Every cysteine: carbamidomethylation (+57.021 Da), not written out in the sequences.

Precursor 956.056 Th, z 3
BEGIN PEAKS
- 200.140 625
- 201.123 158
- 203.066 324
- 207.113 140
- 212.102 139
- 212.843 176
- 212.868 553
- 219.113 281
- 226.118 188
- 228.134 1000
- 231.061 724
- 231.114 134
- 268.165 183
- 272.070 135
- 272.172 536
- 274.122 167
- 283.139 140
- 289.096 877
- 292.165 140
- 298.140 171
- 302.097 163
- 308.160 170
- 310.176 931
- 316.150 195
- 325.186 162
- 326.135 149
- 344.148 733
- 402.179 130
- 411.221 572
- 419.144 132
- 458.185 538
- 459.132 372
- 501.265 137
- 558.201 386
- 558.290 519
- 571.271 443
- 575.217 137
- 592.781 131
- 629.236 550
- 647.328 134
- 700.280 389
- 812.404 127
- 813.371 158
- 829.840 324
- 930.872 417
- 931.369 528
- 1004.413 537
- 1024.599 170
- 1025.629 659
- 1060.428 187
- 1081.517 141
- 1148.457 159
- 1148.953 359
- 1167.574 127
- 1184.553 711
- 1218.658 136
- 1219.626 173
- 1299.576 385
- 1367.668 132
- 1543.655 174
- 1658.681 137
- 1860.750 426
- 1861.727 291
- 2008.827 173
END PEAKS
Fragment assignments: 310.176 [y2]; 411.221 [y3]; 558.290 [y4]; 1184.553 [y8]; 592.781 [y8^2+]; 1299.576 [y9]; 1543.655 [y11]; 1658.681 [y12]; 829.840 [y12^2+]; 1860.750 [y14]; 930.872 [y14^2+]; 1004.413 [y15^2+]; 1148.457 [y17^2+]; 231.061 [b2]; 344.148 [b3]; 458.185 [b4]; 571.271 [b5]; 292.165 [y2-H2O]; 326.135 [b3-H2O]; 203.066 [a2]; 316.150 [a3]; 200.140 [LN-CO internal]; 228.134 [LN internal]; 274.122 [LC internal]; 289.096 [CQ internal]; 402.179 [LCQ internal]; 931.369 [y14^2+ iso1]; 1148.953 [y17^2+ iso1]
Likeliest peptide: DDLNLCQFSDDEDDCRYFFTYK
Certainty: 99%
Theoretical neutral mass: 2865.1534 Da
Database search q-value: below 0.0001
Source protein: Integrin beta (DPMN_036861, A0A9D4MDC5)
Residues: 556-577
Taxon: Dreissena polymorpha
Measured neutral mass: 2865.146 Da

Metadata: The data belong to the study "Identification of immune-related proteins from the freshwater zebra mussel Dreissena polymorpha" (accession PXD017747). Source species: Dreissena polymorpha. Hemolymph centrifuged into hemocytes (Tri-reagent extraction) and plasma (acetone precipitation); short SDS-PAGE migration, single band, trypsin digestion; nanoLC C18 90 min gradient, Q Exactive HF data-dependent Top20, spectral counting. Cleaved with trypsin. Acquired on Q Exactive HF.